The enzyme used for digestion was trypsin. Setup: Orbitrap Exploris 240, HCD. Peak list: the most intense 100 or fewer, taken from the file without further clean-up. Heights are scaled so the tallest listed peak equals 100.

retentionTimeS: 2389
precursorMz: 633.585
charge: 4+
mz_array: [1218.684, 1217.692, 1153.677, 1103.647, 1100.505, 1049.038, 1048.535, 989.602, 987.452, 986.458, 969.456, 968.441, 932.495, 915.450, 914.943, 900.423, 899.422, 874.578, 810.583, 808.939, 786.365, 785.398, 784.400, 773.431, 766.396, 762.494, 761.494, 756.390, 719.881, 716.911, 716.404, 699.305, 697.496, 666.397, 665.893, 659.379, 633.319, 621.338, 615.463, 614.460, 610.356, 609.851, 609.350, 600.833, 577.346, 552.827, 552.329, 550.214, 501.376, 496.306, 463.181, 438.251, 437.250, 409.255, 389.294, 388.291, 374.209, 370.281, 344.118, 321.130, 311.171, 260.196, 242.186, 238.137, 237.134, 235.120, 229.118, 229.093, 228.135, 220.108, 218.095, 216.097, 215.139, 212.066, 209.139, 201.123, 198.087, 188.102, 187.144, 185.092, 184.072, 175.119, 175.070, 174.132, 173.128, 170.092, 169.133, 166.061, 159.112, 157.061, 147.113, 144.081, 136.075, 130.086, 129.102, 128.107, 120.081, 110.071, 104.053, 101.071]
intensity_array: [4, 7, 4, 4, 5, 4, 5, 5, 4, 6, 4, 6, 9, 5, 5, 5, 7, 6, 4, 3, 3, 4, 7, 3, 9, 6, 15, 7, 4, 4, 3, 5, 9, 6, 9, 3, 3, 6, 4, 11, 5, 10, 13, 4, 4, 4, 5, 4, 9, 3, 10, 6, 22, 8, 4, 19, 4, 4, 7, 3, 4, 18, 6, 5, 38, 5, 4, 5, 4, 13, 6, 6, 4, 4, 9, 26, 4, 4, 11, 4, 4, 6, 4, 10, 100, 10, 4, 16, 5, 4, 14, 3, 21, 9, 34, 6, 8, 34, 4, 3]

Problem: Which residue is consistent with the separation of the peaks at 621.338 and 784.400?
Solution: They sit 163.062 apart, and that matches tyrosine (Y) (residue mass 163.063).

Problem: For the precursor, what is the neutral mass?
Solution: Applying (m/z − 1.00728) × 4 yields 2530.311 Da.

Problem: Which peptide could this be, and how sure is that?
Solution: SIVHPSYN(+0.98)SNTLNNDIM(+15.99)LIKLK
Match probability: 0.98

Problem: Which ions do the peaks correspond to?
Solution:
104.053 immonium M
110.071 immonium H
129.102 y1-18
130.086 y1-17
136.075 immonium Y
147.113 y1
173.128 a2
174.132 a2+i
185.092 internal-PS
187.144 internal-TL-28
188.102 internal-NT-28
198.087 internal-NT-18
201.123 b2
209.139 internal-VH-28
215.139 internal-TL
216.097 internal-NT
228.135 internal-LN
229.093 internal-NN
229.118 internal-DI
235.120 internal-HP
237.134 internal-VH
238.137 internal-VH+i
242.186 y2-18
260.196 y2
311.171 b6^2
344.118 internal-NND
370.281 y3-18
374.209 internal-IM(+15.99)L
388.291 y3
389.294 y3+i
409.255 a4
437.250 b4
438.251 b4+i
463.181 internal-PSYN(+0.98)
501.376 y4
550.214 internal-PSYN(+0.98)S
552.329 y9^2
552.827 y9^2+i
577.346 y10-64^2
600.833 y10-17^2
609.350 y10^2
609.851 y10^2+i
610.356 y10^2+2i
614.460 y5
615.463 y5+i
621.338 b6
665.893 y11^2
666.397 y11^2+i
697.496 y6-64
761.494 y6
762.494 y6+i
766.396 b7-18
773.431 y13^2
784.400 b7
785.398 b7+i
810.583 y7-64
874.578 y7
899.422 b8
900.423 b8+i
968.441 b9-18
986.458 b9
989.602 y8
1100.505 b10
1103.647 y9
1217.692 y10

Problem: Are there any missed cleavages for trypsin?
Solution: Total missed: 1 (after K20).

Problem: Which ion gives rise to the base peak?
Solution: m/z 173.128 is a2: the first 2 residues (SI), charge 1+, minus CO.

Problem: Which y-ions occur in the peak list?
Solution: y1, y2, y3, y4, y5, y6, y7, y8, y9, y10, y11 and y13.

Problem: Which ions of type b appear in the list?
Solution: b2, b4, b6, b7, b8, b9 and b10.